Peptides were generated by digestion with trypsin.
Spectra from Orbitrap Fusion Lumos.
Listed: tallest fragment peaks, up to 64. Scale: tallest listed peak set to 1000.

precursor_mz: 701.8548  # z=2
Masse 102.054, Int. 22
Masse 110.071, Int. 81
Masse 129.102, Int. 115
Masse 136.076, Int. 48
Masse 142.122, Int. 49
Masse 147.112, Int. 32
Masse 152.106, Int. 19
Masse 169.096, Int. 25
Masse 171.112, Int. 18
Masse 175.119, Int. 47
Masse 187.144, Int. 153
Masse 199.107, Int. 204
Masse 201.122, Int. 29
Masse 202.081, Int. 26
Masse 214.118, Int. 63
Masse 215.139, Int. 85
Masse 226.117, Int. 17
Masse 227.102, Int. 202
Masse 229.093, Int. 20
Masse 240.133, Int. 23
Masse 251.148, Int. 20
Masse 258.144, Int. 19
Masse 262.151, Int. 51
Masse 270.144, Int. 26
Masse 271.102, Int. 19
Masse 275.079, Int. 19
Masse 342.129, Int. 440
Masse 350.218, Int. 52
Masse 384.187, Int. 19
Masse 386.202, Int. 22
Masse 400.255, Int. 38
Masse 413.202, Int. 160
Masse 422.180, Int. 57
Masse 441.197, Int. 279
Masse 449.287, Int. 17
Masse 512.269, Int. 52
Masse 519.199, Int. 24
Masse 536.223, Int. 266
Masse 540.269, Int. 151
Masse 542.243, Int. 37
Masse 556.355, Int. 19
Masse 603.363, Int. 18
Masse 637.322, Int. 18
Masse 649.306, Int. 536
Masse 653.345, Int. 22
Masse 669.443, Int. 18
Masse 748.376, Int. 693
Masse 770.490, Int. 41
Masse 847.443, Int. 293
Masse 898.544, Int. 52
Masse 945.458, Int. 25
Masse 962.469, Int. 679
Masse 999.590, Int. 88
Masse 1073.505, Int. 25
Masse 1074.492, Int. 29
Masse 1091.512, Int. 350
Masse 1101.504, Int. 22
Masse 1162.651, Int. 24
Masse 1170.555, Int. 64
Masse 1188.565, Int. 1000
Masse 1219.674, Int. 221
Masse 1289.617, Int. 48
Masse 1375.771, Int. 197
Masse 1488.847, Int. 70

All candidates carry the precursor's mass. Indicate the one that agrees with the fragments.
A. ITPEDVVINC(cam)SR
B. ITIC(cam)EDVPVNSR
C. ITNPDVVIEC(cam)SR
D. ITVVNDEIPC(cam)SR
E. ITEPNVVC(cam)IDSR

Answer: A

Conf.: 0.99
Fragment assignments:
- 175.119: y1 +R
- 262.151: y2 +S
- 422.180: y3 +C(cam)
- 536.223: y4 +N
- 649.306: y5 +I
- 748.376: y6 +V
- 847.443: y7 +V
- 962.469: y8 +D
- 1091.512: y9 +E
- 1188.565: y10 +P
- 1289.617: y11 +T
- 215.139: b2 +IT
- 519.199: y4-17
- 1073.505: y9-18
- 1074.492: y9-17
- 1170.555: y10-18
- 637.322: b6-18
- 187.144: a2
- 171.112: internal-TP-28
- 199.107: internal-TP
- 227.102: internal-PE
- 275.079: internal-NC(cam)
- 342.129: internal-PED
- 441.197: internal-PEDV
- 540.269: internal-PEDVV
- 653.345: internal-PEDVVI
- 102.054: imm. E